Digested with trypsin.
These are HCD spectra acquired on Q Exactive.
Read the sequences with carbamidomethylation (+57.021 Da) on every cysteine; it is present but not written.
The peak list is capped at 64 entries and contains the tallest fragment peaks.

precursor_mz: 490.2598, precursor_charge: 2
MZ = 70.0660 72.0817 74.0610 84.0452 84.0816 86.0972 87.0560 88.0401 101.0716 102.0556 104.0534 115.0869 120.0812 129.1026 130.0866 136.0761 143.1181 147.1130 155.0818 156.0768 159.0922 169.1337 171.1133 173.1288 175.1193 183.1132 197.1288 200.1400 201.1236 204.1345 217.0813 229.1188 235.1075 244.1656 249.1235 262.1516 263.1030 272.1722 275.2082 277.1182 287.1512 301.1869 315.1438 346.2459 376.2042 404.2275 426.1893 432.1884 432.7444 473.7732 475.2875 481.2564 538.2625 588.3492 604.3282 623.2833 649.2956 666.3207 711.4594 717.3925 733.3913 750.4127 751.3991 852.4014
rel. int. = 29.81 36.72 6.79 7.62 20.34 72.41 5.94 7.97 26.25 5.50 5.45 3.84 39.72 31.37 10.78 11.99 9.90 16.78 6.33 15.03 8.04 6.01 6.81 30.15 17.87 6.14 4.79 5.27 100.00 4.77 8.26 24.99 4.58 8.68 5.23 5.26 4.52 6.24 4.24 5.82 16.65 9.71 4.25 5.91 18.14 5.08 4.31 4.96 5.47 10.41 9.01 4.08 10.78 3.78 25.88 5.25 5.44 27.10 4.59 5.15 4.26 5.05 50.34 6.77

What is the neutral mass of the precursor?
978.505 Da, which is the difference m/z − 1.00728 multiplied by 2.

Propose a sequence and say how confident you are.
DLFEEAKK (firm)

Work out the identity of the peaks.
201.1236	a2
86.0972	immonium L/I
751.3991	y6
120.0812	immonium F
129.1026	y1-H2O
604.3282	y5
229.1188	b2
84.0816	immonium K-NH3
376.2042	y6++
147.1130	y1
130.0866	y1-NH3
475.2875	y4
88.0401	a1
84.0452	immonium E-H2O
346.2459	y3
277.1182	int FE
102.0556	immonium E
432.7444	y7++
200.1400	int AK
249.1235	int FE-CO
733.3913	y6-H2O
275.2082	y2
481.2564	precursor-H2O++

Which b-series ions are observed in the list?
b2.

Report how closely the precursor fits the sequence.
Theoretical m/z 490.2584; mass error +2.9 ppm.